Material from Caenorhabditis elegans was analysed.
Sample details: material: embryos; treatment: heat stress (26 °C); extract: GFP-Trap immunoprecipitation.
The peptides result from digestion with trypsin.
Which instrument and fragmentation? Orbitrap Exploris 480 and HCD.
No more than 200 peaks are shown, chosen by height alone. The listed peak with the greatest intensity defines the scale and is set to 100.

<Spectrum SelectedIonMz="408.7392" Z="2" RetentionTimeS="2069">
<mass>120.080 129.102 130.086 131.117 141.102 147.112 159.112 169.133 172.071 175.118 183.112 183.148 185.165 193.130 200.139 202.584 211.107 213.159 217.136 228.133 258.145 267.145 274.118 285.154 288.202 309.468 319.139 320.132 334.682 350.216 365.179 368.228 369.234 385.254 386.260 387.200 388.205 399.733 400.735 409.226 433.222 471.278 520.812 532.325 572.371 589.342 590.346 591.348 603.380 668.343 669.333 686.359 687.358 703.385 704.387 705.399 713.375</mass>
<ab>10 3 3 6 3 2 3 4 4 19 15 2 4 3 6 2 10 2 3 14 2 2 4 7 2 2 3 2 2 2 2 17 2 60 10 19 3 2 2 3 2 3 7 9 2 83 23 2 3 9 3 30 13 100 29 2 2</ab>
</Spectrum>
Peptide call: INGFPLR, secure
Modifications: none
Precursor mass error: -1.9 ppm
Backbone bonds with an ion: 6 of 6
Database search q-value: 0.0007
Measured neutral mass: 815.464 Da
Residues whose order the peaks leave open: none
Peak identities: imm. F = 120.080; int NG = 172.071; y1 = 175.118; a2 = 200.139; b2-NH3 = 211.107; b2 = 228.133; b3-H2O = 267.145; b3 = 285.154; y2 = 288.202; int NGF = 319.139; y3-NH3 = 368.228; y3-NH3 isotope = 369.234; y3 = 385.254; y3 isotope = 386.260; parent-H2O++ = 399.733; y4 = 532.325; y5 = 589.342; y5 isotope = 590.346; y5 2nd isotope = 591.348; y6-NH3 = 686.359; y6-NH3 isotope = 687.358; y6 = 703.385; y6 isotope = 704.387